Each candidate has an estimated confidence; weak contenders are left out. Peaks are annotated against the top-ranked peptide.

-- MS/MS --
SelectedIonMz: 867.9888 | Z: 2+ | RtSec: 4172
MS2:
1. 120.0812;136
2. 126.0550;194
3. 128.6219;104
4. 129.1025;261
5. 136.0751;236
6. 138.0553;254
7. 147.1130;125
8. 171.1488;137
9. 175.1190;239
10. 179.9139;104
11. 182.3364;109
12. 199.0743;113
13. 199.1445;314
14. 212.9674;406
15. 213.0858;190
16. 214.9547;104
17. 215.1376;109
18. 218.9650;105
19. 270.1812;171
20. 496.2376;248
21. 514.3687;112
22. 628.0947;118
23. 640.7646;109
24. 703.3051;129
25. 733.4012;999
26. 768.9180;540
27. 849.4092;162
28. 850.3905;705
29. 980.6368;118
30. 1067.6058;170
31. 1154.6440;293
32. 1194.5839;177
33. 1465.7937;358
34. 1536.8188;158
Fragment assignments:
175.1190	y1 +R
514.3687	y4 +LLL
1067.6058	y9
1154.6440	y10 +S
1465.7937	y13 +PDV
733.4012	y13++
1536.8188	y14 +A
768.9180	y14++
199.1445	b2 +VV
270.1812	b3 +A
171.1488	a2
213.0858	internal PD
Match: VVAPDVSSSHLELLLR
Posterior probability: 90%
Modifications: none
Chemical formula: C77H131N21O24
Calculated mass: 1733.9676 Da
Mass error: -2.6 ppm
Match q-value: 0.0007
Species: Bos taurus
Measured neutral mass: 1733.963 Da

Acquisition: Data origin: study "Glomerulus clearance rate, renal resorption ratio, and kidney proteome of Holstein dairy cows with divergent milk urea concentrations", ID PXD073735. The sample derives from Bos taurus. Digestion was done with trypsin. The instrument used was Q Exactive HF.